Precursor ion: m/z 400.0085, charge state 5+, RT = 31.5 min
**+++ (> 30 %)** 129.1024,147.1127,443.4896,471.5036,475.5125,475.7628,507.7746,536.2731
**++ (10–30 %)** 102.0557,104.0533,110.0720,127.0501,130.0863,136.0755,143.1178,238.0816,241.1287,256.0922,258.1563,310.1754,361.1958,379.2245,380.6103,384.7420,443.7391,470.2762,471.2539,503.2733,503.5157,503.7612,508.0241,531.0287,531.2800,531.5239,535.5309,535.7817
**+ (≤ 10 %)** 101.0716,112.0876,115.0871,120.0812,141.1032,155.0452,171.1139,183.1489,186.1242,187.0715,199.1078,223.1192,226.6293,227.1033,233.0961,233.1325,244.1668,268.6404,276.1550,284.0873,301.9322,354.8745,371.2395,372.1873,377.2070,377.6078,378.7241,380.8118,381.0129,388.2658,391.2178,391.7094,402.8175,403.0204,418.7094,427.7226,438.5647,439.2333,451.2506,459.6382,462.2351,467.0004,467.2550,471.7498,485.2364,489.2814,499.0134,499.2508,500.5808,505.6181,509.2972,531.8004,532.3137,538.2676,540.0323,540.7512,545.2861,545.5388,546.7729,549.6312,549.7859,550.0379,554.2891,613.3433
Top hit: TRIQNMRM[Oxidation]IDGKPEYK [uncertain, 55%] / TRIQNM[Oxidation]RMIDGKPEYK [uncertain, 40%]
Taxon: Mus musculus; Neutral mass: 1995.006 Da
Fragment matches, taking the likeliest candidate: 101.0716 [imm. Q], 102.0557 [imm. E], 104.0533 [imm. M], 112.0876 [imm. R-NH3], 129.1024 [y1-H2O], 130.0863 [y1-NH3], 136.0755 [imm. Y], 147.1127 [y1], 186.1242 [b3 2+], 241.1287 [b2-NH3], 258.1563 [b2], 268.6404 [y4 2+], 310.1754 [y2], 361.1958 [y6 2+], 371.2395 [b3], 418.7094 [y7 2+], 536.2731 [y4], 613.3433 [b5]

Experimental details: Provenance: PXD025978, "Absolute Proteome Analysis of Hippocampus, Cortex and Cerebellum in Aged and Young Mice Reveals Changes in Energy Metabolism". The sample was taken from Mus musculus. Experimental condition: strain: C57BL/10J; extract: SDS lysate, MED FASP LysC and trypsin digest. The digestion used trypsin. Note that the data were acquired on Q Exactive HF with HCD fragmentation.